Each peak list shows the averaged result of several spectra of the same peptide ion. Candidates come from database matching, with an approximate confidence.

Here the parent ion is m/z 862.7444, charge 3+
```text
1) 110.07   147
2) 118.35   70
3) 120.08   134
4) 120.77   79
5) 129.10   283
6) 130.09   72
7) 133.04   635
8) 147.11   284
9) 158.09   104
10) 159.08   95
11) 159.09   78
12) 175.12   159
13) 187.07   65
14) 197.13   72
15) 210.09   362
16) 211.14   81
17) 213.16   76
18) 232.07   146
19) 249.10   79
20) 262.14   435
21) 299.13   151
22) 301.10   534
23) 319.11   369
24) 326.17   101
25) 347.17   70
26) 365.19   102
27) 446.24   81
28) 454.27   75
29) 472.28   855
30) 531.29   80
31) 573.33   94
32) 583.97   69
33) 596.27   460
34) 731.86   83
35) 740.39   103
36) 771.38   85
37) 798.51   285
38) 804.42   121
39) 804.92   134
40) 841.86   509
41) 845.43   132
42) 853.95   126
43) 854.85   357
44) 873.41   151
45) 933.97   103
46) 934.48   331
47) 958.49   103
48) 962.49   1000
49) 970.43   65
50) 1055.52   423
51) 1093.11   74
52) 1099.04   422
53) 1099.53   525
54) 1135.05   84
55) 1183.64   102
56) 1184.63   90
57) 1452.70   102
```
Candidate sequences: {"GTC[Carbamidomethyl]ASWGC[Carbamidomethyl]VQAARPNPTQATPIDK": 0.99}
PTMs: carbamidomethylation on C3 and carbamidomethylation on C8; Elemental formula: C108H172N34O36S2; Calculated monoisotopic mass: 2585.2115 Da; Share of listed intensity explained: 60%; Organism: Escherichia coli; Residues whose order the peaks leave open: G1-T2, A11-A19, P21-I22
Ion assignments: 129.10: y1-H2O, 130.09: y1-NH3, 133.04: Imm-C(cam), 147.11: y1, 159.08: b2, 159.09: Imm-W, 211.14: internal-PI, 232.07: internal-C[Carbamidomethyl]A, 262.14: y2, 301.10: b3-H2O, 319.11: b3, 326.17: internal-PID, 454.27: y4-H2O, 472.28: y4, 573.33: y5, 740.39: y14++, 804.42: y15++, 804.92: y15++ 13C, 845.43: y16-NH3++, 853.95: y16++, 933.97: y17++, 962.49: y18++, 1055.52: y19++, 1099.04: y20++, 1099.53: y20++ 13C

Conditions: Taxon: Escherichia coli. MS/MS fragmentation: HCD.